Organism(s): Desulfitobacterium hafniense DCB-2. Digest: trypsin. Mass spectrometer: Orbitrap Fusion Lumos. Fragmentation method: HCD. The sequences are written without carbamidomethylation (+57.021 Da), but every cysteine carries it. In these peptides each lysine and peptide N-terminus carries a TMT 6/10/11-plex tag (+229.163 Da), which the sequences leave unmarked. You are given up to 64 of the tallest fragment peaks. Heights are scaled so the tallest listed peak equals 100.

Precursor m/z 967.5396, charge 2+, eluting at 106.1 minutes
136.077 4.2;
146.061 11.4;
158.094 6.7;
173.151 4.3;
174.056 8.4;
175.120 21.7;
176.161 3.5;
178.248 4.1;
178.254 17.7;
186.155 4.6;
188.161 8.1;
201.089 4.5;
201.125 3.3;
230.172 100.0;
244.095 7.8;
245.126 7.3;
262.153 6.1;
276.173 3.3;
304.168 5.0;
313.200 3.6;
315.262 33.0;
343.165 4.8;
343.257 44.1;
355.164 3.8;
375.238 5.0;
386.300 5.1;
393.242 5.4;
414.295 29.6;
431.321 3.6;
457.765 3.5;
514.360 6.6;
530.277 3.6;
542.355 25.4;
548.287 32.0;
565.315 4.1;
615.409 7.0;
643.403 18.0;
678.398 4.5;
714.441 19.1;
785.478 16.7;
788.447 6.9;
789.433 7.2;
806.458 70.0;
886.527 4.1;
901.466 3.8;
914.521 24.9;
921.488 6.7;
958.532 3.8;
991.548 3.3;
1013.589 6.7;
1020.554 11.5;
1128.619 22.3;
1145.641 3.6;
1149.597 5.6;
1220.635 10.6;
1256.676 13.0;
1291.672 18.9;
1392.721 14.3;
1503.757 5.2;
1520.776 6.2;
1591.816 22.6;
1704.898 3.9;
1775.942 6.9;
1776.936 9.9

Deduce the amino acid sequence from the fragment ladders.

The 2+ precursor at m/z 967.5396 corresponds to a neutral mass of 1933.065 Da.

Reading from the C-terminal end, the y series starts at water plus a proton (19.018):
y1 175.120: +156.102 = R
y2 262.153: +87.033 = S
y3 375.238: +113.085 = L/I
y4 565.315: +190.077 = W(+3.99)
y5 678.398: +113.083 = L/I
y6 806.458: +128.060 = Q
y7 921.488: +115.030 = D
y8 1020.554: +99.066 = V
y9 1149.597: +129.043 = E
y10 1220.635: +71.038 = A
y11 1291.672: +71.037 = A
y12 1392.721: +101.049 = T
y13 1520.776: +128.055 = Q
y14 1591.816: +71.040 = A
Delta (MH+ - last y): 342.26 = L/I with the terminal +229.16

The b-ion series, read from the N-terminus, with a start of 1.007 (one proton):
b1 343.257: +342.250 = L/I with the terminal +229.16
b2 414.295: +71.038 = A
b3 542.355: +128.060 = Q
b4 643.403: +101.048 = T
b5 714.441: +71.038 = A
b6 785.478: +71.037 = A
b7 914.521: +129.043 = E
b8 1013.589: +99.068 = V
b9 1128.619: +115.030 = D
b10 1256.676: +128.057 = Q

Match: IAQTAAEVDQIW(+3.99)LSR, calculated mass 1933.047 Da. The masses do not tell L from I, so that choice is not read from the ladders.

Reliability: 90%
Assigned peaks: {"y1-NH3": 158.094, "y1": 175.120, "int(AE)": 201.089, "int(LS)": 201.125, "whole tag": 230.172, "int(DQ)": 244.095, "y2-NH3": 245.126, "y2": 262.153, "int(IW(+3.99)-CO)": 276.173, "int(IW(+3.99))": 304.168, "a1": 315.262, "int(VDQ)": 343.165, "b1": 343.257, "y3": 375.238, "a2": 386.300, "b2": 414.295, "a3": 514.360, "b3": 542.355, "y4-NH3": 548.287, "y4": 565.315, "a4": 615.409, "b4": 643.403, "y5": 678.398, "b5": 714.441, "b6": 785.478, "y6-H2O": 788.447, "y6-NH3": 789.433, "y6": 806.458, "a7": 886.527, "b7": 914.521, "y7": 921.488, "p-H2O^2+": 958.532, "b8": 1013.589, "y8": 1020.554, "b9": 1128.619, "y9": 1149.597, "y10": 1220.635, "b10": 1256.676, "y11": 1291.672, "y12": 1392.721, "y13-NH3": 1503.757, "y13": 1520.776, "y14": 1591.816}